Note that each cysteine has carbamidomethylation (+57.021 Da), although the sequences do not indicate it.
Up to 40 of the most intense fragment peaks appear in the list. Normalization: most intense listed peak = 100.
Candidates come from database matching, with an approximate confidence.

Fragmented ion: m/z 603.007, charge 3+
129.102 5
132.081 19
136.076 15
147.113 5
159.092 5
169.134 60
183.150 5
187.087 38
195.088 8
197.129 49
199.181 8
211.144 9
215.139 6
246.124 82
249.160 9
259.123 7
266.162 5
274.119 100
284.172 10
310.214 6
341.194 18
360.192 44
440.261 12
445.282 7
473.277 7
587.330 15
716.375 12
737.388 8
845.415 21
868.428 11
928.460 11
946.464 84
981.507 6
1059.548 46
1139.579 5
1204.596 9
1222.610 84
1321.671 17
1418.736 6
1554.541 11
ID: IITLVQSALMENIAYK (confidence 90%)
Calculated mass: 1805.9961 Da
Explained intensity: 13%
Cleavages seen: 5 of 15
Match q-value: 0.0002
Precursor neutral mass: 1805.999 Da
Ions assigned: 147.113 y(1), 737.388 y(6), 868.428 y(7), 981.507 y(8), 1139.579 y(10), 129.102 y(1)-H2O, 360.192 y(6)-H2O²⁺, 310.214 b(3)-H2O, 199.181 a(2), 136.076 immonium Y
Likely interfering peptide: SWIPVYITEEFVGHK (3+, m/z 602.31): 274.119 b(2), 284.172 y(2), 341.194 y(3), 440.261 y(4), 587.330 y(5), 716.375 y(6), 845.415 y(7), 946.464 y(8), 1059.548 y(9), 1222.610 y(10), 1418.736 y(12)

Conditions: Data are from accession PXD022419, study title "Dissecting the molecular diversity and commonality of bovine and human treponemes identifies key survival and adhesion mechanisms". Sample conditions: organism: Treponema phagedenis; material: cell pellet. Proteins were proteolysed with trypsin. Analysis was carried out on Q Exactive.